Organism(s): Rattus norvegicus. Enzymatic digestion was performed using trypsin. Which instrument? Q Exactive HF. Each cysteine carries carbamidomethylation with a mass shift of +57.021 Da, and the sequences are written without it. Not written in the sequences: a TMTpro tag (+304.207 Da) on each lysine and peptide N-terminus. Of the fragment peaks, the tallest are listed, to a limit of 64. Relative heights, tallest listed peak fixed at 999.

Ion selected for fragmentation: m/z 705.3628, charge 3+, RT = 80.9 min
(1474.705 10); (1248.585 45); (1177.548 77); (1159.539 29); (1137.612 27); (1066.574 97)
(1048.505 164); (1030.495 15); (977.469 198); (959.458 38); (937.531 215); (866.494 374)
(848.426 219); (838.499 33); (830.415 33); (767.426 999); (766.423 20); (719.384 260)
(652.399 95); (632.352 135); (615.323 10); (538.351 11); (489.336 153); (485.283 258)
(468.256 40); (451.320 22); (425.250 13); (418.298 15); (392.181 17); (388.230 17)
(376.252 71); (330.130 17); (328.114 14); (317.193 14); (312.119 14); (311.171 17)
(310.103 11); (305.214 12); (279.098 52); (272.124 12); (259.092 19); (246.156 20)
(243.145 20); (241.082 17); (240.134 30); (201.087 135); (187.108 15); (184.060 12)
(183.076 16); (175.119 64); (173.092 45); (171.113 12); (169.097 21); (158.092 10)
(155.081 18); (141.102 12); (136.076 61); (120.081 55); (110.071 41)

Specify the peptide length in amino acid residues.
17 residues in total.

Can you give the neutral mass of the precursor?
2113.067 Da. Working: subtract the proton mass 1.00728 from the m/z, then multiply by 3.

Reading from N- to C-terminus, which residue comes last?
Residue: arginine (R).

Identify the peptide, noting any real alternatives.
ALYDVAEAEESFPAAAR
Chance of being right: 99%
Lower-ranked matches: none found

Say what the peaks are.
y1 175.119; y2 246.156; y3 317.193; y4 388.230; y5 485.283; y5++ 243.145; y6 632.352; y7 719.384; y8 848.426; y9 977.469; y10 1048.505; y11 1177.548; y12 1248.585; b1 376.252; b2 489.336; b3 652.399; b4 767.426; b5 866.494; b6 937.531; b7 1066.574; b8 1137.612; y1-NH3 158.092; y5-NH3 468.256; y6-NH3 615.323; y8-H2O 830.415; y9-H2O 959.458; y10-H2O 1030.495; y11-H2O 1159.539; a5 838.499; internal PA-CO 141.102; internal PA 169.097; internal VA 171.113; internal AE-CO 173.092; internal AE-H2O 183.076; internal AE 201.087; internal PAA 240.134; internal EE-H2O 241.082; internal EE 259.092; internal AEA 272.124; internal YD 279.098; internal PAAA 311.171; internal EAE-H2O 312.119; internal EAE 330.130; internal LYD 392.181; F immonium 120.081; Y immonium 136.076; cleaved tag 305.214